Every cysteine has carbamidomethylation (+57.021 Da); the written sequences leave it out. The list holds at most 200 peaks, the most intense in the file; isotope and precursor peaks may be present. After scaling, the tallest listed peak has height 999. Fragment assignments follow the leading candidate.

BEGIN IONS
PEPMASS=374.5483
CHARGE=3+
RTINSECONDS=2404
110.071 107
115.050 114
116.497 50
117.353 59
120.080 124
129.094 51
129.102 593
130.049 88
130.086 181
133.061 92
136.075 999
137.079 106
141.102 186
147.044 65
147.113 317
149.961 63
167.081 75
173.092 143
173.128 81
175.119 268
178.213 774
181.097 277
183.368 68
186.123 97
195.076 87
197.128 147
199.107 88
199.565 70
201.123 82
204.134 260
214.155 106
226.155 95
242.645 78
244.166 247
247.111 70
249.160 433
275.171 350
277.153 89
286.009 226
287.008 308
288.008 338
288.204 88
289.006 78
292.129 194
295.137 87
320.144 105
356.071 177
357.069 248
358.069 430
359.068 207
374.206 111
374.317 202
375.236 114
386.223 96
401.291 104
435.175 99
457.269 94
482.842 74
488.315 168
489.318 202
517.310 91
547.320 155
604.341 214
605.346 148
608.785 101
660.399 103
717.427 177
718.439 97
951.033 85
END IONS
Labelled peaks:
imm(Y)	136.075
y1-18	129.102
a2	249.160
y3	275.171
y1	147.113
y2	204.134
y5	604.341
y1-17	130.086
y6	717.427
y5 iso1	605.346
imm(Y) iso1	137.079
y2-18	186.123
y4	517.310
b2	277.153
Sequence: LYQLSK[GG]AGK
Estimated probability: 99%
Formula: C50H84N14O15 | Calculated monoisotopic mass: 1120.6241 Da | Bonds covered: 7 of 8 | Neutral mass: 1120.623 Da | Order not fixed by the main ion series: L1-Y2

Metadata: The specimen is from Homo sapiens. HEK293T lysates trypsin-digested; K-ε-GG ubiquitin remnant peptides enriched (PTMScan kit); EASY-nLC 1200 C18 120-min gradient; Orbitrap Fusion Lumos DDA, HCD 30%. Experimental condition: strain: HEK293T; material: cells; genotype: mysterin wild type overexpression; extract: K-ε-GG ubiquitin remnant peptide enrichment. Digestion protease: trypsin. The mass spectrometer used was Orbitrap Fusion Lumos, with HCD as the fragmentation method.